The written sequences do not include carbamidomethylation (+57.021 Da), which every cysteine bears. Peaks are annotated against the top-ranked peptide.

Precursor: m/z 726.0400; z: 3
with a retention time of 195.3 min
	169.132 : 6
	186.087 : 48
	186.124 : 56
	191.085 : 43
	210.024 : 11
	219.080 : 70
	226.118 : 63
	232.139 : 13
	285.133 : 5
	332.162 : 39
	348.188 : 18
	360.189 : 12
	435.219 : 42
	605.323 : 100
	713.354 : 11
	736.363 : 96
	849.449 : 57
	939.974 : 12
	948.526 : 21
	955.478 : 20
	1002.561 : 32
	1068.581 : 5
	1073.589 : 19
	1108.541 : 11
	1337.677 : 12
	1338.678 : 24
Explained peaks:
y4: 348.188
y5: 435.219
y7: 605.323
y8: 736.363
y9: 849.449
y10: 948.526
y11: 1108.541
b2: 186.087
b9: 955.478
y2-H2O: 186.124
Ranking: {"ANLDINKGEICVLMGLSGSGK": "good"}
Elemental formula: C91H158N26O31S2; Calculated monoisotopic mass: 2175.1028 Da; Intensity explained: 56%; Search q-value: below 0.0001; Protein match: Choline / betaine / carnitine ABC transporter-ATP binding subunit (cbcV, Q88R40); Residues: 46-66; Measured neutral mass: 2175.098 Da

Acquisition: organism=Pseudomonas putida KT2440. The sample: strain: PaW85 (KT2440 isogenic); material: whole cells; genotype: wild type; medium: M9 glucose + casamino acids; time: mid-log phase. Enzyme used for proteolysis: trypsin. The peptides were measured on LTQ Orbitrap XL.